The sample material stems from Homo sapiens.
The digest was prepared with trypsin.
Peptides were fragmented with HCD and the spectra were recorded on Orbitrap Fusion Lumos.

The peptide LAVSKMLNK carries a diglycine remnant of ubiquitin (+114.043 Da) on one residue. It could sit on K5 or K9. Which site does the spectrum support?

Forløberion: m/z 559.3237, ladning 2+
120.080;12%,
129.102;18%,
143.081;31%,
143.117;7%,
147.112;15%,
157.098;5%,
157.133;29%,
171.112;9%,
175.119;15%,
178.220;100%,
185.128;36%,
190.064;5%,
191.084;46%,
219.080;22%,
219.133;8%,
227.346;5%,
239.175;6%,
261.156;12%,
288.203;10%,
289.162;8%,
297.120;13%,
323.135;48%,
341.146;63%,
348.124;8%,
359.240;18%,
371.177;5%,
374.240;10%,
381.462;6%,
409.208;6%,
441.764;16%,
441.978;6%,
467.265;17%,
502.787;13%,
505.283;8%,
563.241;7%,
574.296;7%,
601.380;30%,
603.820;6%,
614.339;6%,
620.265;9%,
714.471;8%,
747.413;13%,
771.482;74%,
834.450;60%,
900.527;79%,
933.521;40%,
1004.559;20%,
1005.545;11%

K5 is the modified position, so the peptide reads LAVSK(+114.04)MLNK. What is seen for y1 at 147.112, y3 at 374.240 and y4 at 505.283 fits K5 and does not fit K9.

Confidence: 0.99
Peak labels: [(147.112, "y1 +K"), (261.156, "y2 +N"), (374.240, "y3 +L"), (505.283, "y4 +M"), (747.413, "y5 +K(+114.04)"), (834.450, "y6 +S"), (933.521, "y7 +V"), (467.265, "y7++"), (1004.559, "y8 +A"), (502.787, "y8++"), (185.128, "b2 +LA"), (129.102, "y1-H2O"), (157.133, "a2")]